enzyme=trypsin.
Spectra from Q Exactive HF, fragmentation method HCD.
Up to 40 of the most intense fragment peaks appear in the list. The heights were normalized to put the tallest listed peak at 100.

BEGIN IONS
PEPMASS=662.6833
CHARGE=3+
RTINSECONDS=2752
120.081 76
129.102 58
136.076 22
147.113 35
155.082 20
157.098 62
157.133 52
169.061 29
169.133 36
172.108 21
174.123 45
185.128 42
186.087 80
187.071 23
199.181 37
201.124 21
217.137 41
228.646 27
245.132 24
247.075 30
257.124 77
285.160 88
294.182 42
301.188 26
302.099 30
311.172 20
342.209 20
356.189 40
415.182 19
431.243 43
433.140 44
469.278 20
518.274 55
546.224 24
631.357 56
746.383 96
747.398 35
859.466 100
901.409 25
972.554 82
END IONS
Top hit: VGQALMDADIIIDLSHFK 99%
Modified residues: none; Formula: C89H144N22O27S; Theoretical neutral mass: 1985.0292 Da; Error: -0.6 ppm; Explained intensity: 79%; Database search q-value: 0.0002; Precursor neutral mass: 1985.028 Da
Marked peaks:
| m/z | ion |
|---|---|
| 147.113 | y1 +K |
| 294.182 | y2 +F |
| 431.243 | y3 +H |
| 518.274 | y4 +S |
| 631.357 | y5 +L |
| 746.383 | y6 +D |
| 859.466 | y7 +I |
| 972.554 | y8 +I |
| 157.098 | b2 +VG |
| 285.160 | b3 +Q |
| 356.189 | b4 +A |
| 469.278 | b5 +L |
| 901.409 | b9 |
| 129.102 | a2 |
| 157.133 | internal AL-CO |
| 185.128 | internal AL |
| 186.087 | internal GQ |
| 187.071 | internal DA |
| 201.124 | internal LS |
| 217.137 | internal LM-CO |
| 245.132 | internal LM |
| 247.075 | internal MD |
| 257.124 | internal GQA |
| 302.099 | internal DAD |
| 415.182 | internal DADI |
| 433.140 | internal MDAD |
| 120.081 | F immonium |